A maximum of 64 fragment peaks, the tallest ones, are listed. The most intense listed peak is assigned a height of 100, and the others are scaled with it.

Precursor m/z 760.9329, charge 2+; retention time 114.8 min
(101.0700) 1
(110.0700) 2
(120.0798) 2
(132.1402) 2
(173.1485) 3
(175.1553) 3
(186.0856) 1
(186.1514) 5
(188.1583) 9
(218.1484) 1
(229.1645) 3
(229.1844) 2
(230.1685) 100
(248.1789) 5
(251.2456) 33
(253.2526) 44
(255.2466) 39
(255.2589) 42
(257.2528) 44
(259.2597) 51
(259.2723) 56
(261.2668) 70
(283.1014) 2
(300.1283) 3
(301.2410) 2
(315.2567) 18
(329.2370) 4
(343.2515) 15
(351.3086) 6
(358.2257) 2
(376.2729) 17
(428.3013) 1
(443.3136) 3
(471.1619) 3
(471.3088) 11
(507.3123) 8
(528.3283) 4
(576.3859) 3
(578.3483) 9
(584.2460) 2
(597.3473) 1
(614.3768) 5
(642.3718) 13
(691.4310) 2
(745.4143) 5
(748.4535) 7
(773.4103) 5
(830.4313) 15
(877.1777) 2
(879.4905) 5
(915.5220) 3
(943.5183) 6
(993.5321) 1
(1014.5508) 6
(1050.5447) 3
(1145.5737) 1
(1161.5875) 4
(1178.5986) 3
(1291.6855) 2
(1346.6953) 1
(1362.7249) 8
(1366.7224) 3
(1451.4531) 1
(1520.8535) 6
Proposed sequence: [+229.1629]-IQGNMGLAMK[+229.1629]
Assignment confidence: high, 99%
Mods: a TMT 6/10/11-plex tag on the N-terminus and a TMT 6/10/11-plex tag on K10; Elemental formula: C60[13C]8H119N15[15N]2O17S2; Backbone bonds with an ion: 9 of 9; Protein's organism: Mytilus galloprovincialis; Measured neutral mass: 1519.851 Da; Residues whose order the peaks leave open: none
Interpreted peaks: 230.1685 [cleaved tag] | 315.2567 [a1] | 376.2729 [y1] | 343.2515 [b1] | 830.4313 [b6] | 642.3718 [b4] | 471.3088 [b2] | 578.3483 [y3] | 507.3123 [y2] | 748.4535 [y5] | 943.5183 [b7] | 1520.8535 [precursor] | 1014.5508 [b8] | 614.3768 [a4] | 745.4143 [a5] | 879.4905 [y6] | 773.4103 [b5] | 528.3283 [b3] | 1161.5875 [y9-17] | 915.5220 [a7] | 443.3136 [a2] | 300.1283 [int. QGN] | 1050.5447 [y8] | 691.4310 [y4] | 993.5321 [y7] | 101.0700 [immonium Q]

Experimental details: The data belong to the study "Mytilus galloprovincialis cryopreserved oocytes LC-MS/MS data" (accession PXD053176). Sample species: Mytilus galloprovincialis. Experimental condition: material: oocytes; multiplexed conditions: seawater control, DMSO 1.5 M, ethylene glycol 1.5 M, each cryoprotectant with flash freezing or monitored slow freezing; fraction: 7. The sample was digested using trypsin. MS used: LTQ Orbitrap Elite.